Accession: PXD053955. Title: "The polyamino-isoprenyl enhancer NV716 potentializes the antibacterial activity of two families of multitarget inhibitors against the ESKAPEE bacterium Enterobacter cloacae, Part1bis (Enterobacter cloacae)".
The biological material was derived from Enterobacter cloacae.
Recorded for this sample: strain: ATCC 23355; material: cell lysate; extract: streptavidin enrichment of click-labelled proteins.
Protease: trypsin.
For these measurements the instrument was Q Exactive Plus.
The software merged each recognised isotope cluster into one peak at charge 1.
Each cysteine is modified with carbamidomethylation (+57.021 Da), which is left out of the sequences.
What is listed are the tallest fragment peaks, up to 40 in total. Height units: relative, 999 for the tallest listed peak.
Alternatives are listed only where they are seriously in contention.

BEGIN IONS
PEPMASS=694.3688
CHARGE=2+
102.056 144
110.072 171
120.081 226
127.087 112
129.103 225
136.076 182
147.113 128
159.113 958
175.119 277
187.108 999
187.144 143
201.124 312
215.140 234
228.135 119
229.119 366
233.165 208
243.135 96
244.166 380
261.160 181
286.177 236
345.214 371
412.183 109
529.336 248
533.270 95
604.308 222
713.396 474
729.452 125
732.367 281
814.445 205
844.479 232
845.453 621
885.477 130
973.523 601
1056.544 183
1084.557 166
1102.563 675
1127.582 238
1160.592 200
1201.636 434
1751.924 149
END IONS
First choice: SVVEEDTVALTPK, 99%
PTMs: none | Theoretical neutral mass: 1386.7242 Da | Precursor error: -0.8 ppm | Explained intensity: 61% | Bond coverage: 9 of 12 | Source protein: UvrABC system protein B (uvrB, A0AB37VKE3) | Measured neutral mass: 1386.723 Da
Fragment assignments:
102.056	Imm-E
129.103	y1-H2O+
147.113	y1+
159.113	a2+
187.108	b2+
187.144	internal-LT-CO
201.124	internal-TV
215.140	internal-LT
229.119	internal-VE
244.166	y2+
286.177	b3+
345.214	y3+
529.336	y5+
729.452	y7+
844.479	y8+
973.523	y9+
1084.557	y10-H2O+
1102.563	y10+
1201.636	y11+